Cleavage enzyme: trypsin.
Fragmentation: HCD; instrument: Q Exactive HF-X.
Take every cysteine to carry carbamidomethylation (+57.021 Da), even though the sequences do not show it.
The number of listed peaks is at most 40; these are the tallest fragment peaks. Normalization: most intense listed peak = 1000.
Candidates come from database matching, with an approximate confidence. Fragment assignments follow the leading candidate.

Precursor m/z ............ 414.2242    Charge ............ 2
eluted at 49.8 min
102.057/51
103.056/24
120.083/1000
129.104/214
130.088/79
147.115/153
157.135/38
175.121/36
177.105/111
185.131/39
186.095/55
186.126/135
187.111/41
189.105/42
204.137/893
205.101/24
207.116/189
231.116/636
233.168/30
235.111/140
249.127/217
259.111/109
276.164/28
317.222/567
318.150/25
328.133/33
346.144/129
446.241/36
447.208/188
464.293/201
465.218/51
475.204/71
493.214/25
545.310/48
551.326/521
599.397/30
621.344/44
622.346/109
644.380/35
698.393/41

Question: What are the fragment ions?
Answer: y1 +K = 147.115 | y2 +G = 204.137 | y3 +L = 317.222 | y4 +F = 464.293 | y5 +S = 551.326 | y5^2 = 276.164 | y6 +F = 698.393 | y1-H2O = 129.104 | y1-NH3 = 130.088 | y2-H2O = 186.126 | y2-NH3 = 187.111 | b2-H2O = 259.111 | b3-H2O = 346.144 | b4-H2O = 493.214 | a1 = 102.057 | a2 = 249.127 | int. FS-CO = 207.116 | int. FS = 235.111 | Imm-F = 120.083

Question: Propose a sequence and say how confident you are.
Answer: EFSFLGK (99%)

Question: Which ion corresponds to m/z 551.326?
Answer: What appears at m/z 551.326 is y5, namely the last 5 residues (SFLGK), charge 1+.

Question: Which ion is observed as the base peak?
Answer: The signal at m/z 120.083 is annotated Imm-F: the immonium ion of phenylalanine.

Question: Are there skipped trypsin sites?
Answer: No missed cleavages.

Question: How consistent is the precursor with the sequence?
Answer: Theoretical m/z 414.2185; mass error +13.7 ppm.